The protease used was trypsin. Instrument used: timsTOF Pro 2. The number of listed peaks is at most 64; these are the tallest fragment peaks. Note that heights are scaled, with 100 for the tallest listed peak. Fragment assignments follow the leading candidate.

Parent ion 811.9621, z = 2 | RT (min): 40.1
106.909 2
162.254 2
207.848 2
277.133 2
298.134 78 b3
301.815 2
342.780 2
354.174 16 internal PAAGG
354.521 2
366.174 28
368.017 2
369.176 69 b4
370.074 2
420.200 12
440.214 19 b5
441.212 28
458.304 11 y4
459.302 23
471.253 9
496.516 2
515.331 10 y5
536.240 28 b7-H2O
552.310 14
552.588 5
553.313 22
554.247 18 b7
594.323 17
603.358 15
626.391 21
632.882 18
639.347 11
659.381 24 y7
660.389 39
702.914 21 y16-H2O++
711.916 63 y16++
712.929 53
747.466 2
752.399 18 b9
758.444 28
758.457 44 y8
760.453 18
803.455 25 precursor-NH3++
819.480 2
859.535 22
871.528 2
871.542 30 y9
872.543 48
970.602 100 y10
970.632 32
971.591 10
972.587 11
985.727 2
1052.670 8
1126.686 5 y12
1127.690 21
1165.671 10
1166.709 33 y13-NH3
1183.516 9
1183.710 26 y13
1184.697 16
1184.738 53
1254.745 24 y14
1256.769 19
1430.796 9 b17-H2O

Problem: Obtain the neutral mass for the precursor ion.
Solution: 1621.910 Da. Working: subtract the proton mass 1.00728 from the m/z, then multiply by 2.

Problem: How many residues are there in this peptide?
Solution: 18 residues in total.

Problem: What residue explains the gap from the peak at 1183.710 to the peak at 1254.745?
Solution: The interval measures 71.035 and matches alanine (A), residue mass 71.037.

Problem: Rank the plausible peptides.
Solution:
- [Acetyl]-ASPAAGGVVIVGSGLIGR (99%)

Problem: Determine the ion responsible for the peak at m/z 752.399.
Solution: The peak at m/z 752.399 is b9: the first 9 residues (ASPAAGGVV), charge 1+.

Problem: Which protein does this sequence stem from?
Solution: Lambda-crystallin homolog (Cryl1, Q99KP3), residues 2 to 19.

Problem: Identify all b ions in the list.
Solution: b3, b4, b5, b7 and b9.

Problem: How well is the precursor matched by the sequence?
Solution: The theoretical value, m/z 811.9649, yields a relative error of -3.4 ppm.